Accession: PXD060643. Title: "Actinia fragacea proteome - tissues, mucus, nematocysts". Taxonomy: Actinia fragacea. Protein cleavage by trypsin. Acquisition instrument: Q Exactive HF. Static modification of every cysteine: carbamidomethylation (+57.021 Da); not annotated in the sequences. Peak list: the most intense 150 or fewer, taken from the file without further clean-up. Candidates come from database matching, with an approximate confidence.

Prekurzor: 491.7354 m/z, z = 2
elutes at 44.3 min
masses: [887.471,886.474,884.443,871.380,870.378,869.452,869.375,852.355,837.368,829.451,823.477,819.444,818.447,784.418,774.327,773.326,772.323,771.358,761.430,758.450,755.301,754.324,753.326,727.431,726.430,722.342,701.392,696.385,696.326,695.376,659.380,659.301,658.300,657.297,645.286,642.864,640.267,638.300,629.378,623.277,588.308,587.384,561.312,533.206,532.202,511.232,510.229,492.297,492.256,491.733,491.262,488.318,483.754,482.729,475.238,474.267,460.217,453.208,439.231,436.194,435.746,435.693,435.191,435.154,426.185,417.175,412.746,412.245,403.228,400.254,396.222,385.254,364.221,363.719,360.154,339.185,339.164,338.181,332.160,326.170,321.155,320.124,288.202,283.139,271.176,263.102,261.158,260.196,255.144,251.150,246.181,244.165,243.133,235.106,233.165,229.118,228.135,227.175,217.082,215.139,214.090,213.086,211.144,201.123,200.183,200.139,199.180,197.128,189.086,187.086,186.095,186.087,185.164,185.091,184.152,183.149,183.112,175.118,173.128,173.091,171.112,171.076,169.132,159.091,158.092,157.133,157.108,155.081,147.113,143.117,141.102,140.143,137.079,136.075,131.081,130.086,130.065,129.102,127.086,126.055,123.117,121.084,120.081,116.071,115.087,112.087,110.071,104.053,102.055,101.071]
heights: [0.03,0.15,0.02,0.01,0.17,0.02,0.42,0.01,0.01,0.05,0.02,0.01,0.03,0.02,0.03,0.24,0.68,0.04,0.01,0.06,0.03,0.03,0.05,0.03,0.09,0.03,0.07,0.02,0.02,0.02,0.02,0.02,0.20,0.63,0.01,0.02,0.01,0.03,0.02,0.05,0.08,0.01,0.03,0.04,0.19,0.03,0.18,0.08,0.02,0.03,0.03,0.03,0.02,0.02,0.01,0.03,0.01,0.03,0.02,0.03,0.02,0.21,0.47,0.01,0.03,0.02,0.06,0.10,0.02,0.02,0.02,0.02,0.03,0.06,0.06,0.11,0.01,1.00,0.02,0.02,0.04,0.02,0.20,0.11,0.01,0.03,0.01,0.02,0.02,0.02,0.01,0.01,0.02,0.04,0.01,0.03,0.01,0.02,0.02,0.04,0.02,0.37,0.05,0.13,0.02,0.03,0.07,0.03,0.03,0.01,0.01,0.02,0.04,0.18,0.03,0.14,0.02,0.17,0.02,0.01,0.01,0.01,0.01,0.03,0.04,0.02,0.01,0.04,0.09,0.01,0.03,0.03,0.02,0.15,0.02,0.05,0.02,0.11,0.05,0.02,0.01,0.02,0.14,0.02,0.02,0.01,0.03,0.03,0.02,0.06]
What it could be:
- IPDFGDYR | secure, 99%
Chemical formula: C45H63N11O14
Precursor mass error: +0.7 ppm
Matched intensity: 65%
Backbone bonds with an ion: 7 of 7
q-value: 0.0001
From protein: Cytochrome b-c1 complex subunit Rieske, mitochondrial (LOC116300614, A0A6P8IF78)
Residues: 82-89
Measured neutral mass: 981.456 Da
Ion assignments: 338.181 = y2; 772.323 = y6; 657.297 = y5; 435.191 = y7^2; 869.375 = y7; 213.086 = int. PD; 773.326 = y6 isotope; 435.693 = y7^2 isotope; 658.300 = y5 isotope; 532.202 = int. PDFGD; 510.229 = y4; 185.091 = int. PD-CO; 870.378 = y7 isotope; 175.118 = y1; 136.075 = Imm-Y; 183.149 = a2; 120.081 = Imm-F; 339.185 = y2 isotope; 360.154 = int. PDF; 211.144 = b2; 158.092 = y1-NH3; 235.106 = int. DF-CO; 533.206 = int. PDFGD isotope; 321.155 = y2-NH3; 184.152 = a2 isotope; 263.102 = int. DF; 436.194 = y7^2 2nd isotope; 511.232 = y4 isotope; 453.208 = y3; 426.185 = y7-H2O^2; 774.327 = y6 2nd isotope; 491.733 = precursor^2; 755.301 = y6-NH3; 326.170 = b3; 214.090 = int. PD isotope; 659.301 = y5 2nd isotope; 482.729 = precursor-H2O^2; 320.124 = int. DFG; 137.079 = Imm-Y isotope; 121.084 = Imm-F isotope; 417.175 = int. PDFG; 186.095 = int. PD-CO isotope; 640.267 = y5-NH3; 852.355 = y7-NH3; 112.087 = Imm-R-NH3; 871.380 = y7 2nd isotope; 157.108 = y1-H2O; 645.286 = b6